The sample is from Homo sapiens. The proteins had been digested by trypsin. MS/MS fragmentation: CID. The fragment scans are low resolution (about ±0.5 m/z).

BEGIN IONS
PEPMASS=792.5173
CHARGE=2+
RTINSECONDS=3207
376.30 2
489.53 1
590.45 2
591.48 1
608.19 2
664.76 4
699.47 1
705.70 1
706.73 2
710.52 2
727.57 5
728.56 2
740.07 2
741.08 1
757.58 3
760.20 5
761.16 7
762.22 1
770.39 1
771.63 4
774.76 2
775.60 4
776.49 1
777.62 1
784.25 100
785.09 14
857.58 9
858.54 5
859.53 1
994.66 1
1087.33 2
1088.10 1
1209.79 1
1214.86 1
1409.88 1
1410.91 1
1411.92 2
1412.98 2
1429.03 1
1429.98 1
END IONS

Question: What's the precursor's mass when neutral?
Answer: Neutral mass: 1583.020 Da; formula: (m/z − 1.00728) × 2.

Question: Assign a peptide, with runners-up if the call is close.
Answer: QQIK(tmt)PAVTIK(tmt)
Match confidence: 0.99

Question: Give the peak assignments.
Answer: 857.58 y6 | 858.54 y6 iso1 | 727.57 b4 | 664.76 y8^2+ | 376.30 y1 | 590.45 y3 | 710.52 b4-NH3 | 994.66 b7 | 591.48 y3 iso1

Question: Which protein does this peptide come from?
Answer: COMM domain-containing protein 2 (COMMD2, Q86X83), residues 142 to 151.